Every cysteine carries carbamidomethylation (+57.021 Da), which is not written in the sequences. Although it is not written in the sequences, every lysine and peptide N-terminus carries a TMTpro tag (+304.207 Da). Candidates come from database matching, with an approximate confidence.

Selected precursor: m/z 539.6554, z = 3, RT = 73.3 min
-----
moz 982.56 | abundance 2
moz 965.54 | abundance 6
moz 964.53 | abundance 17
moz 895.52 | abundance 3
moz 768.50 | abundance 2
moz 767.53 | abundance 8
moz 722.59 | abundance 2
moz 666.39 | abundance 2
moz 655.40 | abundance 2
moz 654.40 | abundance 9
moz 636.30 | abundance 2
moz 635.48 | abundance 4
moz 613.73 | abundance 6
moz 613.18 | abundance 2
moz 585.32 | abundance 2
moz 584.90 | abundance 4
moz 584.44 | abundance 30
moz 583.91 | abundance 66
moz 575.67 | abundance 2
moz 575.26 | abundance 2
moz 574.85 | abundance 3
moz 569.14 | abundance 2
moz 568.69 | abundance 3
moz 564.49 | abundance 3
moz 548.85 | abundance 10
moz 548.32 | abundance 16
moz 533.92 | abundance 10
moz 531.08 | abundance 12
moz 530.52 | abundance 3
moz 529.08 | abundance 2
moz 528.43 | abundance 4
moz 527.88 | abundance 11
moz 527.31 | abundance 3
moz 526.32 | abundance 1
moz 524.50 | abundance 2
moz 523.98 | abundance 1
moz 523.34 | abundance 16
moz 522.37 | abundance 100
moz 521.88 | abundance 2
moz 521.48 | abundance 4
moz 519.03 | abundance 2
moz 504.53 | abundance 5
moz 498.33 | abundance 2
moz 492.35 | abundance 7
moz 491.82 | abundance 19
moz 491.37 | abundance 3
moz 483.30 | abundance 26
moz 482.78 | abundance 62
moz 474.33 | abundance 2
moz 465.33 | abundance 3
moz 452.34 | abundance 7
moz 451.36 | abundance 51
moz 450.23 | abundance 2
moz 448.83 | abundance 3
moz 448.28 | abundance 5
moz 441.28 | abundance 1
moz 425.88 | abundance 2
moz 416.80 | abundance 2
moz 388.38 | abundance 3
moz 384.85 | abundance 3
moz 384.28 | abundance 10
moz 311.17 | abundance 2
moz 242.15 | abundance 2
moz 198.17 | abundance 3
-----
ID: DAYLQSLAK
Assignment confidence: 99%
Mods: only the fixed ones
Molecular formula: C61[13C]14H123N13[15N]4O21
Precursor error: +0.8 ppm
Intensity explained: 69%
Cleavages seen: 7 of 8
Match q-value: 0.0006
Protein match: Surfeit locus protein 6 (SURF6, O75683)
Residues: 8-16
Stretches of unproven order: D1-A2
What each peak is: 522.37: y2+, 583.91: b8++, 482.78: y6++ or b6-H2O++, 451.36: y1+, 491.82: b6++, 964.53: b6-H2O+, 548.32: b7++, 523.34: y2+ 13C, 533.92: precursor-H2O+++, 384.28: b4++, 654.40: b3+, 767.53: b4+, 452.34: y1+ 13C, 448.28: b5++, 635.48: y3+, 895.52: b5+, 491.37: b2+, 574.85: b8-H2O++, 425.88: y5++, 722.59: y4+, 655.40: b3+ 13C, 768.50: b4+ 13C, 982.56: b6+

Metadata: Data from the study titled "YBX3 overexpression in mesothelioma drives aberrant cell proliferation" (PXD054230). Derived from Homo sapiens. Conditions of this sample: material: cultured cells; extract: OOPS interface (RNA-bound proteins); mixed conditions: mesothelioma patient-derived cell lines 7T, 8T, 13T and healthy primary control cells. Digestion was done with trypsin. Peptides were fragmented with CID and the spectra were recorded on Orbitrap Fusion Lumos. MS2 resolution: low (0.5 m/z tolerance).